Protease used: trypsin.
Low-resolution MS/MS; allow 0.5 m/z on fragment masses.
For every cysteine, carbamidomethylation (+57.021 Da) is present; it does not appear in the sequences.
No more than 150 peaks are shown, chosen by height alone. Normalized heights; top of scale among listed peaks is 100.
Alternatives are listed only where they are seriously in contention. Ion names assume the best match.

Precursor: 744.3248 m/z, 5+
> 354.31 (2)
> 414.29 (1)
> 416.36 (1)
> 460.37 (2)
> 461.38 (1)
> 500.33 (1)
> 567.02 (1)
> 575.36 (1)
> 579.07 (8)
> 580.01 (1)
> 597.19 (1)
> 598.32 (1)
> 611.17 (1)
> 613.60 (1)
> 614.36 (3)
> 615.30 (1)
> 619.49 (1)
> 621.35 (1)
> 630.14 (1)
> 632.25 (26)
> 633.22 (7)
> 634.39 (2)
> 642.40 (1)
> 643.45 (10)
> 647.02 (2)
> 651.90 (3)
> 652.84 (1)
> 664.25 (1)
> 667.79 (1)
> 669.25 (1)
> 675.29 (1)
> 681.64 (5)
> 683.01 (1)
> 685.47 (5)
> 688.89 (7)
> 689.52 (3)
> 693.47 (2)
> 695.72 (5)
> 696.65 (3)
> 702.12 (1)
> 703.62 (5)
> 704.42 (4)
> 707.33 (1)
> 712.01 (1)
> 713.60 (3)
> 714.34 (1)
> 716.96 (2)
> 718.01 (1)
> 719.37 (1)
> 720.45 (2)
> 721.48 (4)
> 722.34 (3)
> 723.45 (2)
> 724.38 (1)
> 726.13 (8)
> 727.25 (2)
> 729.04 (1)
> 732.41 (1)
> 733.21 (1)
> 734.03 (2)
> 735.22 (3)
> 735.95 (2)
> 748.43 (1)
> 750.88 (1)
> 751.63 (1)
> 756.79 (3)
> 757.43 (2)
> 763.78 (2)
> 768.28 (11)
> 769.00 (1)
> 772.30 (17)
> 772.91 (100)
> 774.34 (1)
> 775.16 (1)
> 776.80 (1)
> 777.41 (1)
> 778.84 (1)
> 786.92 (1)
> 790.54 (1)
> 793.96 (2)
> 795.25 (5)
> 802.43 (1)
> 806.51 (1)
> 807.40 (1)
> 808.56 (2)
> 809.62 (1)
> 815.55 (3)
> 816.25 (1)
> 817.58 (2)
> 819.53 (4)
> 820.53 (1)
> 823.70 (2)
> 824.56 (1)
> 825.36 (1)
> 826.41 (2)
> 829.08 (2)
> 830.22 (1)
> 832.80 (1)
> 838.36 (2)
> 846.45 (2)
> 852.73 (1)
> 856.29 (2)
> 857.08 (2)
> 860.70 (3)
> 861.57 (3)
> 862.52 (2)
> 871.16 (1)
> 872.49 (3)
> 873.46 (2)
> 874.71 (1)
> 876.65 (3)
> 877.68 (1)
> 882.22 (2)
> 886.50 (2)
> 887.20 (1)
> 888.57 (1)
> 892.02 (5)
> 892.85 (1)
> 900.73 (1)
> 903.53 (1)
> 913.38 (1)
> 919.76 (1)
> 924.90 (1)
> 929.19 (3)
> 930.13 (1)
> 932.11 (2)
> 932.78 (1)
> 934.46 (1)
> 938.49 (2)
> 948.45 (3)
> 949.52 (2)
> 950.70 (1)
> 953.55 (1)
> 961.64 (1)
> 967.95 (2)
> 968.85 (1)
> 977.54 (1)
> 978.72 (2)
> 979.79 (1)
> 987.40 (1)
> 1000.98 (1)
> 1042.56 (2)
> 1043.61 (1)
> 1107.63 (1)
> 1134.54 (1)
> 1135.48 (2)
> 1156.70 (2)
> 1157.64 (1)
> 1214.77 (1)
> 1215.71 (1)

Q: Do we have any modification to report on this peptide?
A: No, nothing to report.

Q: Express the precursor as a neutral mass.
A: 3716.588 Da, calculated as (m/z − 1.00728) × 5.

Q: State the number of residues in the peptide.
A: It has 31 residues.

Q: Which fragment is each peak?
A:
  460.37 y4
  819.53 y7
  948.45 y8
  929.19 y15++
  632.25 b5
  772.30 b20-H2O+++
  633.22 b5 isotope
  820.53 y7 isotope
  949.52 y8 isotope

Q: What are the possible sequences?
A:
* DYHTDPSTKTEDNEEVIKDNHDWEDEDSVVR | 0.99

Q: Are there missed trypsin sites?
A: Missed cleavage count: 2; located after K9 and K18.

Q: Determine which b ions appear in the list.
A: b5.